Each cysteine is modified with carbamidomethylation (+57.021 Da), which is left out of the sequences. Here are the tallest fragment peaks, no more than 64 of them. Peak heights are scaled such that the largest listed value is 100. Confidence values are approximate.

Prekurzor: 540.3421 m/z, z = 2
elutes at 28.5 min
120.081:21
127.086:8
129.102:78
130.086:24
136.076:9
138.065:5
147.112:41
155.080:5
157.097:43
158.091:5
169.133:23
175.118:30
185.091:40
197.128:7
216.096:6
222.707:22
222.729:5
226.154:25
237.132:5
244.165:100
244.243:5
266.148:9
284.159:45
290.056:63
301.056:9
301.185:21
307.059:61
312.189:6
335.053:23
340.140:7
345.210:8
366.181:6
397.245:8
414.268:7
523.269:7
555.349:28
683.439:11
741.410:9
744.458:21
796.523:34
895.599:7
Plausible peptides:
* SPVIKPLTPK: high, 99%
Mods: none
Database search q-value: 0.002
Protein: WD repeat and HMG-box DNA-binding protein 1 (Wdhd1, P59328)
Protein positions: 949-958
Peak annotations:
- y2, 244.17
- y1-H2O, 129.10
- b3, 284.16
- a2, 157.10
- y1, 147.11
- b2, 185.09
- y7, 796.52
- y5, 555.35
- y2-H2O, 226.15
- y1-NH3, 130.09
- int(PV-CO), 169.13
- y6, 683.44
- b3-H2O, 266.15
- b4, 397.25
- y3, 345.21
- y8, 895.60
- int(PV), 197.13
- int(PLT), 312.19

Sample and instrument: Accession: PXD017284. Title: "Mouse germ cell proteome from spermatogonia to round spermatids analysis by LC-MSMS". Organism(s): Mus musculus. Proteomic profiling of mouse male germ cells isolated at nine sub-stages of spermatogenesis, from spermatogonia through meiosis to round spermatids. Each sample's peptides were split into five high-pH fractions and each fraction was analysed three times. Conditions of this sample: material: male germ cells; fraction: fraction 5. Digestion of the proteins employed trypsin. Instrument and fragmentation method: Q Exactive HF, HCD.